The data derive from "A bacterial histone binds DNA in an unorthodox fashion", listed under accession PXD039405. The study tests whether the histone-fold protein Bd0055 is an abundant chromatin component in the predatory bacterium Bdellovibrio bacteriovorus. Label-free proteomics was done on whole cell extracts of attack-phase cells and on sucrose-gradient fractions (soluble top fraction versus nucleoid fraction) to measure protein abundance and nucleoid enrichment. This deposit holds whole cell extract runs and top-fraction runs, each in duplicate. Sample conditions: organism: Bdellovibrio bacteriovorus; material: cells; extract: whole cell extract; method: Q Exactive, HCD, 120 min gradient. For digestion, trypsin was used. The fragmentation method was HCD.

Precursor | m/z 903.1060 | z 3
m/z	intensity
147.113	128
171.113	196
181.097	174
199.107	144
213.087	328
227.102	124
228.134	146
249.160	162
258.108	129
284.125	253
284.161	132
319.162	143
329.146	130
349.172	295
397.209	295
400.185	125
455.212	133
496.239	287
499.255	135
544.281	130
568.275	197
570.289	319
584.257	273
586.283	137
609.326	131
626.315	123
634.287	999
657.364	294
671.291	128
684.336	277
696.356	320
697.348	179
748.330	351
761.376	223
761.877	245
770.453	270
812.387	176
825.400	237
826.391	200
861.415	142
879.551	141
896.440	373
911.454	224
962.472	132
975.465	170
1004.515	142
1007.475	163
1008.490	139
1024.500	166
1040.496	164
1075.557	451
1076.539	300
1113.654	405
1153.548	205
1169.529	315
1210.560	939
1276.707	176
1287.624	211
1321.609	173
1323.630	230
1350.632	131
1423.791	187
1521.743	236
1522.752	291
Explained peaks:
m/z 634.287: y6
m/z 1075.557: b10
m/z 748.330: y7
m/z 570.289: y6-CH4SO
m/z 397.209: b4
m/z 657.364: b6
m/z 684.336: y7-CH4SO
m/z 770.453: b7
m/z 284.125: internal PGE
m/z 911.454: y9-CH4SO
m/z 1287.624: b12
m/z 1321.609: y13
m/z 975.465: y9
m/z 319.162: y3
m/z 861.415: y8
m/z 1004.515: b9
m/z 544.281: internal PGELF
m/z 147.113: y1
Possible identities:
1. LPGELFISM[+15.9949]APDVGTSTNLNPAM[+15.9949]DGK (98%)
PTMs: oxidation on M9 and oxidation on M23
Chemical formula: C116H187N29O41S2
Calculated monoisotopic mass: 2706.2881 Da
Matched intensity: 33%
Cleavages seen: 13 of 25
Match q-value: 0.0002